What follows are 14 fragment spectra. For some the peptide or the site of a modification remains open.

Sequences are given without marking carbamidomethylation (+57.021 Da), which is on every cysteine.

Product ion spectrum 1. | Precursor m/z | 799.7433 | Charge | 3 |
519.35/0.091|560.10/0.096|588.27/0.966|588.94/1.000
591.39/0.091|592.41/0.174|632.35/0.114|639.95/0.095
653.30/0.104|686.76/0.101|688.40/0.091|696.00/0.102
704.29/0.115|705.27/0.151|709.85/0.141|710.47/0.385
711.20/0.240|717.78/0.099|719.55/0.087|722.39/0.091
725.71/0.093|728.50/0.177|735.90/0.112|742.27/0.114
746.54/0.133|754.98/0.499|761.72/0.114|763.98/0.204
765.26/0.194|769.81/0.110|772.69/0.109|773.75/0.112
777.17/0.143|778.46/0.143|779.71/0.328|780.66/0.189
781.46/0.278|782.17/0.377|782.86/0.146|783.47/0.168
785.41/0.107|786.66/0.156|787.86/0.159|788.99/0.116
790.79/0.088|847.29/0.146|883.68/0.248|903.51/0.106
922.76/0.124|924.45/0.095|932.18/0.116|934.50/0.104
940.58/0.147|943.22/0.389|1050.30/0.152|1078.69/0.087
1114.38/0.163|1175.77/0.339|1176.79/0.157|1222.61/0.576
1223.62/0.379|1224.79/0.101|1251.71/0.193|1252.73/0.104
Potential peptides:
1. AVQGYIFEGQEPPEFIGLFQK [high]
Peak annotations:
519.35: b5
588.27: y10++
592.41: y5
632.35: b6
773.75: b14++
779.71: b7
780.66: b7 isotope
847.29: b15++
883.68: y15++
903.51: b16++
932.18: b17++
1050.30: y18++
1078.69: y9
1114.38: y19++
1175.77: y10
1176.79: y10 isotope
1222.61: b11
1223.62: b11 isotope

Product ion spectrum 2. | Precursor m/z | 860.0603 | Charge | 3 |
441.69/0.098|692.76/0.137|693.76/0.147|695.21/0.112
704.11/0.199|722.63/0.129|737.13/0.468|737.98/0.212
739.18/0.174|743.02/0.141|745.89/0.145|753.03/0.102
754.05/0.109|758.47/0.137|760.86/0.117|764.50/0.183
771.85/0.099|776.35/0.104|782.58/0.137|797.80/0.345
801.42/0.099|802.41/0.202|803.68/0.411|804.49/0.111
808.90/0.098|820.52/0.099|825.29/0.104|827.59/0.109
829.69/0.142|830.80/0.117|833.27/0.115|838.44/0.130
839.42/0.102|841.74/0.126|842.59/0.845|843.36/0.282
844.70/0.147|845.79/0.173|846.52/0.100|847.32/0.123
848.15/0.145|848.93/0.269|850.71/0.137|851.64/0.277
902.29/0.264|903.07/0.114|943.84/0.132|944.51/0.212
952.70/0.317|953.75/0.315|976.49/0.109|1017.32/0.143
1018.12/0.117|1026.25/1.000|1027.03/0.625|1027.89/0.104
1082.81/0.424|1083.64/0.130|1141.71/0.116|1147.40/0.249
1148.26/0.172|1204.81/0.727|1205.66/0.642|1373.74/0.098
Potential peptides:
1. GIDEIM(+15.99)TSLAAEDGYDWQEYKK [fairly high]
Peak annotations:
695.21: y5
776.35: b7
803.68: y20+++
902.29: y15++
952.70: y16++
976.49: b9
1026.25: y17++
1082.81: y18++
1147.40: y19++
1204.81: y20++

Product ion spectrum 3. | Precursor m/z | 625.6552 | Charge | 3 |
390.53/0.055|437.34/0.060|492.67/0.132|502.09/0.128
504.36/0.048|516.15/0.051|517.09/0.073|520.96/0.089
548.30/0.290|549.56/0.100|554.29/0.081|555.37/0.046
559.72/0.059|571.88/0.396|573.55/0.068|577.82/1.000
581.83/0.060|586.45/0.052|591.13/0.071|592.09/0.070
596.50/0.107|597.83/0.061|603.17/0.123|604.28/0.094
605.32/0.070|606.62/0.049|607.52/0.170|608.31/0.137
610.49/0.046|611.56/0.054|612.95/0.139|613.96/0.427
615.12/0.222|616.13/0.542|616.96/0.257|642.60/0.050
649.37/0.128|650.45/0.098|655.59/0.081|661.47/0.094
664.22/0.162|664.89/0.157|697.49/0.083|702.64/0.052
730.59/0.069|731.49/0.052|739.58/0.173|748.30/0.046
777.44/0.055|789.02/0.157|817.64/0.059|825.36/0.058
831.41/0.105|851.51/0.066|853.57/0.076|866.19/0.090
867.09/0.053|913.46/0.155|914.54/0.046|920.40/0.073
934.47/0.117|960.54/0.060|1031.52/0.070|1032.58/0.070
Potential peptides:
1. SGPGVRPGFEGGQTPLYR [high]
Peak annotations:
492.67: b10++
548.30: y4
554.29: b6
571.88: y16-H2O+++
577.82: y16+++
612.95: y11++
613.96: b13++
649.37: y5
661.47: y12++
664.22: b14++
739.58: y13++
777.44: y6
789.02: y14++
866.19: y16++

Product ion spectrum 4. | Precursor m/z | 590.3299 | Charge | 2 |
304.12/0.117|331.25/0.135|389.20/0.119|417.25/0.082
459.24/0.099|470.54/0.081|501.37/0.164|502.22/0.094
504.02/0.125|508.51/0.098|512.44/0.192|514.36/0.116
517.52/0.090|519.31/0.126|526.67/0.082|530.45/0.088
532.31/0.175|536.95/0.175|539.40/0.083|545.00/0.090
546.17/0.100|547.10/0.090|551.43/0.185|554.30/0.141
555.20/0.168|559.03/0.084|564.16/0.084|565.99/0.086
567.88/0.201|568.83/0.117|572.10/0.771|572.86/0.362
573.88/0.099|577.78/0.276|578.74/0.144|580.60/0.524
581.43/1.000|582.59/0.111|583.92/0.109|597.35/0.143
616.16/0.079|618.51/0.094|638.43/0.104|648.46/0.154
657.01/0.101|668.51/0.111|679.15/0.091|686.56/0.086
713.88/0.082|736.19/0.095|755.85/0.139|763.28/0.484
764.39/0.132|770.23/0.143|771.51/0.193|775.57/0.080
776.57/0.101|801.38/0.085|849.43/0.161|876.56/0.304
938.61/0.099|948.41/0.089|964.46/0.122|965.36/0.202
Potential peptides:
1. VGFIDFGIVGR [high]
Peak annotations:
304.12: b3
331.25: y3
417.25: b4
501.37: y5
512.44: y9++
532.31: b5
581.43: prec-H2O++
648.46: y6
763.28: y7
764.39: y7 isotope
849.43: b8
876.56: y8

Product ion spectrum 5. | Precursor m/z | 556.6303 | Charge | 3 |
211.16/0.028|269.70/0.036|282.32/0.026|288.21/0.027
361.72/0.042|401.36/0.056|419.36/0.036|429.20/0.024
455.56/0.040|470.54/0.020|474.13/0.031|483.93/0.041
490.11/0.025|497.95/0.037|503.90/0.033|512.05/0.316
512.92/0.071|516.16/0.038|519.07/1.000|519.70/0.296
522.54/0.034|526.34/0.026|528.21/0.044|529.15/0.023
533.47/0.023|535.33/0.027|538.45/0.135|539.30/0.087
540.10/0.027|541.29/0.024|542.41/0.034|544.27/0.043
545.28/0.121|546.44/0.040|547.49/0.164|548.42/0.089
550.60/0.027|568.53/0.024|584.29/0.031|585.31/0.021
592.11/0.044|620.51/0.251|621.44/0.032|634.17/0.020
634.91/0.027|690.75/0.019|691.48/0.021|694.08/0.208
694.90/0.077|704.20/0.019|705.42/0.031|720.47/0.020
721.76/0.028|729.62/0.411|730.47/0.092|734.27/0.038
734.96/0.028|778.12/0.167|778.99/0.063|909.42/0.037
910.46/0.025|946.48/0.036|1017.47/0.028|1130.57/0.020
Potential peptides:
1. LPAFGSEEDAIHLIR [high]
Peak annotations:
211.16: b2
282.32: b3
288.21: y2
401.36: y3
419.36: y7++
429.20: b4
483.93: y8++
519.07: y14+++
538.45: y4
545.28: a6
620.51: y11++
694.08: y12++
705.42: y6-NH3
729.62: y13++
778.12: y14++
946.48: b9
1017.47: b10
1130.57: b11

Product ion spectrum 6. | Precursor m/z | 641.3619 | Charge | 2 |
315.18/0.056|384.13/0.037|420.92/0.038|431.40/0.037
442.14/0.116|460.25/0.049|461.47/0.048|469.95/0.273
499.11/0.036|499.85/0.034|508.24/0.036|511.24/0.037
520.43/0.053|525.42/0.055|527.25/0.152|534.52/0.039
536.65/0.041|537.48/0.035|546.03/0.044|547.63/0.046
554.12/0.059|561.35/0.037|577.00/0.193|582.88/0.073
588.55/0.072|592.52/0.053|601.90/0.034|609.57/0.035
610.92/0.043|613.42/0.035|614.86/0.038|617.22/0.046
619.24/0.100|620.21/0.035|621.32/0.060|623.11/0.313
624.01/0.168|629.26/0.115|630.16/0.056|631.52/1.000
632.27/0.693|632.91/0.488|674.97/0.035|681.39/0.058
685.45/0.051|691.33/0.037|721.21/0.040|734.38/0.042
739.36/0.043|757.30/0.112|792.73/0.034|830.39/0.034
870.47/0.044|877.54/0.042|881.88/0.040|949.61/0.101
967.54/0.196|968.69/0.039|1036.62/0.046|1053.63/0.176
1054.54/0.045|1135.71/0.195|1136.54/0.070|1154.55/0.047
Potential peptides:
1. EVDGSLRPLPAK [high]
Peak annotations:
315.18: y3
460.25: a5
469.95: y9++
508.24: y5-NH3
525.42: y5
527.25: y10++
577.00: y11++
632.27: prec-H2O++
681.39: y6
739.36: b7-H2O
757.30: b7
949.61: b9-H2O
967.54: b9
968.69: b9 isotope
1053.63: y10
1054.54: y10 isotope
1135.71: b11
1136.54: b11 isotope

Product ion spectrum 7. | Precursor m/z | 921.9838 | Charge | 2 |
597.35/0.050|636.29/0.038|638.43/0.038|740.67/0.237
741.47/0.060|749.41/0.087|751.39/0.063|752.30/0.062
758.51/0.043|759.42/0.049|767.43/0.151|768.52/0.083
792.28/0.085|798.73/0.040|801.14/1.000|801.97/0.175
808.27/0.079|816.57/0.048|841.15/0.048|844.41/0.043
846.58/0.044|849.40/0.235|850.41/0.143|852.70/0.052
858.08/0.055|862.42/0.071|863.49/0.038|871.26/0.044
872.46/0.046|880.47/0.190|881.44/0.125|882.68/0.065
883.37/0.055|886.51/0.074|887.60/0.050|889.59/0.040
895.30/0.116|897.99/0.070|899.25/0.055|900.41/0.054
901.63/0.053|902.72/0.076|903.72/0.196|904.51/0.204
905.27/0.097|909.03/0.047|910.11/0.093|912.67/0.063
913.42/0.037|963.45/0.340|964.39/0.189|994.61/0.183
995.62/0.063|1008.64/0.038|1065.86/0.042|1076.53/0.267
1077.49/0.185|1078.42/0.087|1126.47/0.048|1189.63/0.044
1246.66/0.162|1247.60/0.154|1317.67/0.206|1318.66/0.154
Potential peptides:
1. EIPSVAGIINPGSEGFQK [fairly high]
Peak annotations:
597.35: b6
636.29: b7-H2O
749.41: b8-H2O
767.43: b8
768.52: b8 isotope
801.14: y16++
849.40: y8
850.41: y8 isotope
862.42: b9-H2O
863.49: b9-H2O isotope
880.47: b9
881.44: b9 isotope
963.45: y9
964.39: y9 isotope
994.61: b10
995.62: b10 isotope
1076.53: y10
1077.49: y10 isotope
1189.63: y11
1246.66: y12
1247.60: y12 isotope
1317.67: y13
1318.66: y13 isotope

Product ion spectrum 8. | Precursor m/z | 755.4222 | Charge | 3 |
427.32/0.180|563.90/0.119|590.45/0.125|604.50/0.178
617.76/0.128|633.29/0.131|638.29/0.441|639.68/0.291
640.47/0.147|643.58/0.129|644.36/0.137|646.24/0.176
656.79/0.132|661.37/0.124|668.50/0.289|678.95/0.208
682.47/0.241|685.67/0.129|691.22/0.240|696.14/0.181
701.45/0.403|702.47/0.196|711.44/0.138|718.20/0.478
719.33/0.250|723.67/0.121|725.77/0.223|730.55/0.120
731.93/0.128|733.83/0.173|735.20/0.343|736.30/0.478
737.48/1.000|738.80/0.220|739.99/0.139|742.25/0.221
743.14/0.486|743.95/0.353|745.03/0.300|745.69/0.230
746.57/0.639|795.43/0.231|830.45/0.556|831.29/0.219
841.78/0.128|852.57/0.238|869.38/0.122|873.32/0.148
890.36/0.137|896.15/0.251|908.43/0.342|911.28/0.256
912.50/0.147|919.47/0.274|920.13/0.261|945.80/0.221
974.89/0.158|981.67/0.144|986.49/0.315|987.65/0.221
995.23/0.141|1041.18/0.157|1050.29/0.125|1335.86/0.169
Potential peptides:
1. ALLEPASLIANNAGVEGAVVVEK [fairly high]
Peak annotations:
427.32: b4
604.50: b12++
643.58: y13++
644.36: y6
668.50: b14++
678.95: y14++
682.47: b7
701.45: y7
702.47: y7 isotope
718.20: b15++
735.20: y15++
795.43: b8
830.45: y8
831.29: y8 isotope
896.15: b19++
908.43: b9
919.47: y19++
945.80: b20++
986.49: y10
987.65: y10 isotope
995.23: b21++

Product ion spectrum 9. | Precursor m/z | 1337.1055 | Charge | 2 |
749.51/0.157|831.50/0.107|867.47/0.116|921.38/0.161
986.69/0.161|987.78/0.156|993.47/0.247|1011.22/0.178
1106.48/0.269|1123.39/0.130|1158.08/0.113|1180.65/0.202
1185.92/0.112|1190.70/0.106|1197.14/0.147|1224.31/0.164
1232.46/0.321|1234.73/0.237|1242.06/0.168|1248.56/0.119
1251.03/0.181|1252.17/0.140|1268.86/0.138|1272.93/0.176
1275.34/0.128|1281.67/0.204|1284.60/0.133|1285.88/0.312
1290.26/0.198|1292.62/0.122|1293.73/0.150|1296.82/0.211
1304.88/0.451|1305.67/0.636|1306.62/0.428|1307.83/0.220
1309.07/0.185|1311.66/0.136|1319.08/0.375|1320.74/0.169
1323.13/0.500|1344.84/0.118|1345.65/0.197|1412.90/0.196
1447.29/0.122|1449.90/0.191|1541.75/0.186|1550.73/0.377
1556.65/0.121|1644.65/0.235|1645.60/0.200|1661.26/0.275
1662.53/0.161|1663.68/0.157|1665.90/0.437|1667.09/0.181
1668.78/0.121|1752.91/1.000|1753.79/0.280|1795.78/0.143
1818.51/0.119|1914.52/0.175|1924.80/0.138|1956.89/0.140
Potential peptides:
1. ATSSSDDTGVSDTSQQLDEFLNDIK [fairly high]
Peak annotations:
749.51: y6
921.38: b10
993.47: y8
1106.48: y9
1123.39: b12
1234.73: y10
1251.03: y23++
1311.66: b14
1344.84: y11-H2O
1345.65: y11-NH3
1449.90: y12
1550.73: y13
1665.90: y14
1667.09: y14 isotope
1752.91: y15
1753.79: y15 isotope
1795.78: b18
1924.80: b19

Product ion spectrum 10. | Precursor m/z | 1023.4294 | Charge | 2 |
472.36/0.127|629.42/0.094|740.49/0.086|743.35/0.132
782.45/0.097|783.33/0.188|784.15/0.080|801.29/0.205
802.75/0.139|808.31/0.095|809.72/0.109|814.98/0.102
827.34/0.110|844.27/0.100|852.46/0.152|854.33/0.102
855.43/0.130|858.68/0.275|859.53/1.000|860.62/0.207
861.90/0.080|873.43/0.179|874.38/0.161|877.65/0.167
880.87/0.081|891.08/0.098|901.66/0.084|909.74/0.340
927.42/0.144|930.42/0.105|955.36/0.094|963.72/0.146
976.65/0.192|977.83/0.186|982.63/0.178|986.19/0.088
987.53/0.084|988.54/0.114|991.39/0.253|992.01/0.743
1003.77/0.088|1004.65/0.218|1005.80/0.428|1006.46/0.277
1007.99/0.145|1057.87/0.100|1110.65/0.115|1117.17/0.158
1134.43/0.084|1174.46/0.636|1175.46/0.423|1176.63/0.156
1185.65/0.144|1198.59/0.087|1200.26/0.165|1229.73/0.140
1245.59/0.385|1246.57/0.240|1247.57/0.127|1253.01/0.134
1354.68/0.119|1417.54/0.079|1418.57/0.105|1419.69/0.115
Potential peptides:
1. LDTPSDGDAPFMM(+15.99)EGM(+15.99)TAK [low]
2. LDTPSDGDAPFM(+15.99)M(+15.99)EGMTAK [very low]
3. LDTPSDGDAPFM(+15.99)MEGM(+15.99)TAK [very low]
Peak annotations, assuming the first:
629.42: b6
783.33: b8-H2O
784.15: b8-H2O isotope
801.29: b8
854.33: b9-H2O
909.74: y17++
930.42: y8
1174.46: y10
1175.46: y10 isotope
1245.59: y11
1246.57: y11 isotope
1417.54: y13

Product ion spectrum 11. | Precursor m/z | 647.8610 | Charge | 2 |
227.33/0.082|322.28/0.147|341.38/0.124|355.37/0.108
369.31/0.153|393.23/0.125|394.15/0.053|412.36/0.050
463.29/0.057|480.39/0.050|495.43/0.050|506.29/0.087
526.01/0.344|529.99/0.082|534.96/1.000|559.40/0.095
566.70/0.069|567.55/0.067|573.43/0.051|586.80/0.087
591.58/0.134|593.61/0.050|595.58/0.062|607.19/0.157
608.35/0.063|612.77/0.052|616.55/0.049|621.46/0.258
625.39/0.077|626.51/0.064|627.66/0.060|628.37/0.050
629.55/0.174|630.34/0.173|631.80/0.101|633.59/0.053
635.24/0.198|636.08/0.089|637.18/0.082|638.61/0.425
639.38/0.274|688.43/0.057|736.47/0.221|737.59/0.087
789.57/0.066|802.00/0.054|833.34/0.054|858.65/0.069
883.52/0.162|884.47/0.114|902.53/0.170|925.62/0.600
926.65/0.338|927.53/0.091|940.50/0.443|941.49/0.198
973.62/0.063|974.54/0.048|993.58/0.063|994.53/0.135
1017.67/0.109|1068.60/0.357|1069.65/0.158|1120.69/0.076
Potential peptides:
1. IIQGFETLAFR [high]
Peak annotations:
227.33: b2
322.28: y2
355.37: b3
393.23: y3
412.36: b4
506.29: y4
526.01: y9-H2O++
534.96: y9++
559.40: b5
591.58: y10++
638.61: prec-H2O++
688.43: b6
736.47: y6
737.59: y6 isotope
789.57: b7
883.52: y7
884.47: y7 isotope
902.53: b8
940.50: y8
941.49: y8 isotope
973.62: b9
974.54: b9 isotope
1068.60: y9
1069.65: y9 isotope
1120.69: b10

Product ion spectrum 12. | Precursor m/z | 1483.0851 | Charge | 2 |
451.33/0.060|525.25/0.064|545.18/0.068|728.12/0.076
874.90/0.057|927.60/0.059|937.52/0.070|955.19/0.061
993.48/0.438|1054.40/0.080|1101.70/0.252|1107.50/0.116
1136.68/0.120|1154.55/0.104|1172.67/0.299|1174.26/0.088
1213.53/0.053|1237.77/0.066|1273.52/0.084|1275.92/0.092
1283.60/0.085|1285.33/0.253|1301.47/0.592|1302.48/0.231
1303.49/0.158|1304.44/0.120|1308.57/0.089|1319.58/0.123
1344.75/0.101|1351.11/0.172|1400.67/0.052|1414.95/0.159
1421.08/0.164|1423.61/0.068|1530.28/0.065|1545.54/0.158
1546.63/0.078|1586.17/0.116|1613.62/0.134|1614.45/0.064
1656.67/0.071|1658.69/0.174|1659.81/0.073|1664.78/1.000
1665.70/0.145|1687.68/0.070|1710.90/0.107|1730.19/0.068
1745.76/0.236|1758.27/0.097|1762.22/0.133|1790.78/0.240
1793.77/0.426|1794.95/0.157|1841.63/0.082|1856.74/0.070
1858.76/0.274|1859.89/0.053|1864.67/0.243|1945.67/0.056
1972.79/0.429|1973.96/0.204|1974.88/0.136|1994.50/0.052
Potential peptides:
1. SAAEGAGQDDAGAAEPMEAENPNSEDAMET [fairly high]
Peak annotations:
451.33: y4
993.48: y9
1101.70: b13
1107.50: y10
1154.55: b14-H2O
1172.67: b14
1273.52: a15
1283.60: b15-H2O
1301.47: b15
1302.48: b15 isotope
1658.69: b18
1659.81: b18 isotope
1664.78: y15
1665.70: y15 isotope
1793.77: y16
1794.95: y16 isotope
1841.63: b20-NH3
1858.76: b20
1859.89: b20 isotope
1864.67: y17
1972.79: b21
1973.96: b21 isotope

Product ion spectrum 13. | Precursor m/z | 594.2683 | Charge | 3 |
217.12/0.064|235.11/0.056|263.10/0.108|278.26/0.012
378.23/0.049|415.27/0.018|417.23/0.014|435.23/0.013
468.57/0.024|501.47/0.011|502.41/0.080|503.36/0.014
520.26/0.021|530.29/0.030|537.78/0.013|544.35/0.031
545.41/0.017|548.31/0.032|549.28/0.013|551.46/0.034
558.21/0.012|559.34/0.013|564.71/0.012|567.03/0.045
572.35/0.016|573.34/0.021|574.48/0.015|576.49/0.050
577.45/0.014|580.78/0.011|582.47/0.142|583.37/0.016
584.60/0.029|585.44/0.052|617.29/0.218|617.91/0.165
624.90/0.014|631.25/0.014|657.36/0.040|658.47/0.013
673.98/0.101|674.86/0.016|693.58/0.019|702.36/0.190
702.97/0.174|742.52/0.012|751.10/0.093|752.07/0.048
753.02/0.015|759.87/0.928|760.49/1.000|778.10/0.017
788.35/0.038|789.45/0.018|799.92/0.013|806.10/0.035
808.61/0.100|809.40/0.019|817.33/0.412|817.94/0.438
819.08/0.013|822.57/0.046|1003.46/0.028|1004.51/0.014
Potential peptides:
1. FDDGLTESQMLEHMK [high]
Peak annotations:
235.11: a2
263.10: b2
378.23: b3
502.41: y8++
520.26: a5
530.29: b5-H2O
544.35: y4
548.31: b5
549.28: b5 isotope
567.03: y9++
617.29: y10++
657.36: y5
658.47: y5 isotope
673.98: y11++
702.36: y12++
751.10: y13-H2O++
759.87: y13++
788.35: y6
789.45: y6 isotope
817.33: y14++
1003.46: y8
1004.51: y8 isotope

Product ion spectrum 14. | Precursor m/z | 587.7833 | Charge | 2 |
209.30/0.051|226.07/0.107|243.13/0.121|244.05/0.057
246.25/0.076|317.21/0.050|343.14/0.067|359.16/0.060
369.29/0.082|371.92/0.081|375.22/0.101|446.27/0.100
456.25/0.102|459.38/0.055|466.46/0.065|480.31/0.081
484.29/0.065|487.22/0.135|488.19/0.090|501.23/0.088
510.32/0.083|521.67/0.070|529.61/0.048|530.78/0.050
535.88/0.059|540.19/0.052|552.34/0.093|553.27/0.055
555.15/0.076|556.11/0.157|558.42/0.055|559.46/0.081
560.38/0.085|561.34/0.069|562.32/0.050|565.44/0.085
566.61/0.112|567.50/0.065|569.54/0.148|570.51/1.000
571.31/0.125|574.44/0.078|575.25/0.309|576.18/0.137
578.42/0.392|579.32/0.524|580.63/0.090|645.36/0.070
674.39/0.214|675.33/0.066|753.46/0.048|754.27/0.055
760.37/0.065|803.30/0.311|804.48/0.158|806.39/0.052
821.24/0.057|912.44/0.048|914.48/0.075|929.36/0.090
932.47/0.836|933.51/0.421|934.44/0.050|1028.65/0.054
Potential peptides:
1. NQEEVEAEVK [high]
Peak annotations:
226.07: b2-NH3
243.13: b2
246.25: y2
375.22: y3
446.27: y4
484.29: b4-NH3
501.23: b4
530.78: y9++
575.25: y5
576.18: y5 isotope
578.42: prec-H2O++
674.39: y6
675.33: y6 isotope
803.30: y7
804.48: y7 isotope
912.44: b8-NH3
914.48: y8-H2O
929.36: b8
932.47: y8
933.51: y8 isotope

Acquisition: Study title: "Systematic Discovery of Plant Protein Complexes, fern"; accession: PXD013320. The material is from Ceratopteris richardii. Frozen fronds powdered, extracted in Tris/NaCl/NP40 buffer, fractionated by SEC (BioSep SEC-s4000), SP3 bead digestion with trypsin, C18 desalting, Orbitrap Fusion data-dependent CID, 75 min gradient. For digestion, trypsin was used. The peptides were measured on Orbitrap Fusion. Low-resolution MS/MS; allow 0.5 m/z on fragment masses.